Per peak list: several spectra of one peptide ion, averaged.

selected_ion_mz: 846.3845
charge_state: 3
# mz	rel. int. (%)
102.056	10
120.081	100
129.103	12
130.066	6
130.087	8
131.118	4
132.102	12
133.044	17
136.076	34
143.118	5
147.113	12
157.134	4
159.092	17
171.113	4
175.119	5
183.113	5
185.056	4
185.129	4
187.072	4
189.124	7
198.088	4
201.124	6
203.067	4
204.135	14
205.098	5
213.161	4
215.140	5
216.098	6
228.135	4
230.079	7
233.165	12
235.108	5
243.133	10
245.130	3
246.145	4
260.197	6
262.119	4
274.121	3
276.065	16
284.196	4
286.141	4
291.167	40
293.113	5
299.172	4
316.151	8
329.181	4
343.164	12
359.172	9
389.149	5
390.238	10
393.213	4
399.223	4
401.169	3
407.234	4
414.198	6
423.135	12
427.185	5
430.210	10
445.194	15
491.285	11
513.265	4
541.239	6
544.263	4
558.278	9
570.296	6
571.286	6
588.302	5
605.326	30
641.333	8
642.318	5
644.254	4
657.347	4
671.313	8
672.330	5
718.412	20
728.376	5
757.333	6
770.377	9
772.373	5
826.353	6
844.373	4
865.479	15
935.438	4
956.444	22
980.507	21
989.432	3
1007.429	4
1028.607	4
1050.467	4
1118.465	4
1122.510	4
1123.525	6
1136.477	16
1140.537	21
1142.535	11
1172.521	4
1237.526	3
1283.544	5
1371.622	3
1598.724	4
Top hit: IGIDDQ[+0.9840]DSYEFLC[+57.0215]DFINTVSGK (0.90) or IGIDDQDSYEFLC[+57.0215]DFIN[+0.9840]TVSGK (0.10)
The fragments leave the site open.
PTMs: deamidation on Q6 and carbamidomethylation on C13; Formula: C111H165N25O41S; Calculated mass: 2536.1316 Da; Backbone bonds with an ion: 13 of 21; Protein: tRNA-dihydrouridine(20/20a) synthase (dusA, P32695); Protein positions: 156-177; Taxon: Escherichia coli; Order not shown by the fragments: I1-G2, D5-L12
Peaks accounted for under the best match: 147.11 y1 +K, 204.14 y2 +G, 291.17 y3 +S, 390.24 y4 +V, 491.29 y5 +T, 246.15 y5++, 605.33 y6 +N, 718.41 y7 +I, 865.48 y8 +F, 980.51 y9 +D, 1140.54 y10 +C[+57.0215], 171.11 b2 +IG, 284.20 b3 +I, 399.22 b4 +D, 129.10 y1-H2O, 130.09 y1-NH3, 588.30 y6-NH3, 1118.47 y19-H2O++, 143.12 a2, 183.11 internal TV-H2O, 185.06 internal DS-H2O, 198.09 internal NT-H2O, 201.12 internal TV, 203.07 internal DS, 216.10 internal NT, 228.14 internal IN, 274.12 internal LC[+57.0215], 276.07 internal C[+57.0215]D, 286.14 internal GID, 293.11 internal YE, 329.18 internal INT, 389.15 internal LC[+57.0215]D, 401.17 internal GIDD, 423.14 internal C[+57.0215]DF, 102.06 immonium E, 120.08 immonium F, 133.04 immonium C(cam), 136.08 immonium Y

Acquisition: This one is from Escherichia coli. Acquired with HCD fragmentation.